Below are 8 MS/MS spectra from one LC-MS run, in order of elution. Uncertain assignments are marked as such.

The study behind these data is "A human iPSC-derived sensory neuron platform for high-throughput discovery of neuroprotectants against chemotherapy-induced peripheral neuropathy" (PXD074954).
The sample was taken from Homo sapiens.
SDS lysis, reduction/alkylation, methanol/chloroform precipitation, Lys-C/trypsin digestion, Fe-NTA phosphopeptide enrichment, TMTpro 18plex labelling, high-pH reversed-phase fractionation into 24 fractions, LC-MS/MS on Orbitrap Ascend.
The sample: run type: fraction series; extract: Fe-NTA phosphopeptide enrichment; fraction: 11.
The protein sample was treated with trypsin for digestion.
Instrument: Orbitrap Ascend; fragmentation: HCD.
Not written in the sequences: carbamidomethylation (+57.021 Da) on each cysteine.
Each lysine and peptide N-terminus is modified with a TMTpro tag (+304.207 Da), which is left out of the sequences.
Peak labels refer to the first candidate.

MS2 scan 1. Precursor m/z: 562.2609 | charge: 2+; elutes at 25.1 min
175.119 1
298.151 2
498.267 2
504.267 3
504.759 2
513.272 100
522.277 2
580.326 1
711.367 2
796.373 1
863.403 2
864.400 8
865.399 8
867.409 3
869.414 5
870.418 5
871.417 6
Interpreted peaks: y1 +R at 175.119 | b3 +TSS at 580.326 | b4 +M at 711.367 | parent-H3PO4^2 at 513.272
Best hit: TSSMAS[Phospho]R (40%)

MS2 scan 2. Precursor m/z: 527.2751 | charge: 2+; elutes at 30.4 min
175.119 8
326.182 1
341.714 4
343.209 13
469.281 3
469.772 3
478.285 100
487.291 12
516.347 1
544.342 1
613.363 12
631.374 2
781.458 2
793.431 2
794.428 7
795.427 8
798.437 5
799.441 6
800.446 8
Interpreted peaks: nothing assigned
Best hit: unidentified

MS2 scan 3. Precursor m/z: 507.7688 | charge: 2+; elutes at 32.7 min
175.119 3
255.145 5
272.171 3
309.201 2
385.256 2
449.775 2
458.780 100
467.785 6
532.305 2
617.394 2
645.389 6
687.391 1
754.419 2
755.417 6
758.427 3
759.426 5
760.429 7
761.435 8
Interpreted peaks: nothing assigned
Best hit: unassigned

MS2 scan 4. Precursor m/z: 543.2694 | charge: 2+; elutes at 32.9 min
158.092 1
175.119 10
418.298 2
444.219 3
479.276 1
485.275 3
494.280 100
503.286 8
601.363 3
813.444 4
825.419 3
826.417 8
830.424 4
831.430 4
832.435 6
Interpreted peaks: y1 +R at 175.119 | y4 +GPD at 444.219 | b1 +L at 418.298 | y1-NH3 at 158.092 | b4-H3PO4 at 601.363 | b6-H3PO4 at 813.444 | parent-H3PO4^2 at 494.280
Best hit: LGS[Phospho]GPDR (90%)
Calculated mass: 1084.5239 Da | Backbone bonds with an ion: 3 of 6 | From protein: PWWP domain-containing protein 2B (PWWP2B, Q6NUJ5)

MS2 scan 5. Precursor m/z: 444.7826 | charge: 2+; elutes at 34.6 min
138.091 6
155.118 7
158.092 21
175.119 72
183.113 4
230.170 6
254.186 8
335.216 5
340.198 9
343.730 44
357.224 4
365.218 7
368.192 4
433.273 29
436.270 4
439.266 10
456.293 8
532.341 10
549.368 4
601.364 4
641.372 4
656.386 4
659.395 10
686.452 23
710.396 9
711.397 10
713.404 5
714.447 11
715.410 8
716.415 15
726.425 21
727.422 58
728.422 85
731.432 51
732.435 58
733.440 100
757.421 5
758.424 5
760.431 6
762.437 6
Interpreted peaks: nothing assigned
Best hit: unassigned

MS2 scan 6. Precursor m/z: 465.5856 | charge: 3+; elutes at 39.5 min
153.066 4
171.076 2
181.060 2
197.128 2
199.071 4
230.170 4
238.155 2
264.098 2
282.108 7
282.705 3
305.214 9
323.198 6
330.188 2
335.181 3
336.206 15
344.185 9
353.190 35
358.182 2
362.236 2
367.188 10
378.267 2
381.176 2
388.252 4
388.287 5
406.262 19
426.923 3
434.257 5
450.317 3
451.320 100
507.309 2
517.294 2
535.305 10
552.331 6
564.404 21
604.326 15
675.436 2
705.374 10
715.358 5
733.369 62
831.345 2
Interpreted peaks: nothing assigned
Best hit: unidentified

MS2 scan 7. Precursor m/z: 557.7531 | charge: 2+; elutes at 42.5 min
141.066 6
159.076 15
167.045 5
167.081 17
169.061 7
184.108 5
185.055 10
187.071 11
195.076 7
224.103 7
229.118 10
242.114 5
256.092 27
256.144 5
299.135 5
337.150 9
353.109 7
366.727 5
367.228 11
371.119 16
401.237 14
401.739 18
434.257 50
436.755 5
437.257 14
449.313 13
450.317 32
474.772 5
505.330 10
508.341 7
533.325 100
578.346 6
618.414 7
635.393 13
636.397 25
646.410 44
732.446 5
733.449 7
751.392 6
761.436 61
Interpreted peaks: nothing assigned
Best hit: unknown

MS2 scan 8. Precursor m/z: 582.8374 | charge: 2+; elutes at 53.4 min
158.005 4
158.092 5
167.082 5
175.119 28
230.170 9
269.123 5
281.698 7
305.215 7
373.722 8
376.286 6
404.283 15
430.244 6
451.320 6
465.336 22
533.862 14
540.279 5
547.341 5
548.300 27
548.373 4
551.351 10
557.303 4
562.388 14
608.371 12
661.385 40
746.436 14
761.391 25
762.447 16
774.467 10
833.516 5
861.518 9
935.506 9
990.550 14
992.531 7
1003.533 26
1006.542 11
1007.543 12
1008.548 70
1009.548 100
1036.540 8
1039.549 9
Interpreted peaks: y1 +R at 175.119 | y5 at 557.303 | y7 +FG at 761.391 | b1 +V at 404.283 | b2 +F at 551.351 | b3 +G at 608.371 | b5 +PG at 762.447 | b6 +V at 861.518 | b7 +E at 990.550 | y1-NH3 at 158.092 | y5-NH3 at 540.279 | a1 at 376.286 | a6 at 833.516 | whole tag at 305.215
Best hit: VFGPGVER (90%)
Calculated mass: 1163.6623 Da | Backbone bonds with an ion: 6 of 7 | From protein: Filamin-B (FLNB, O75369)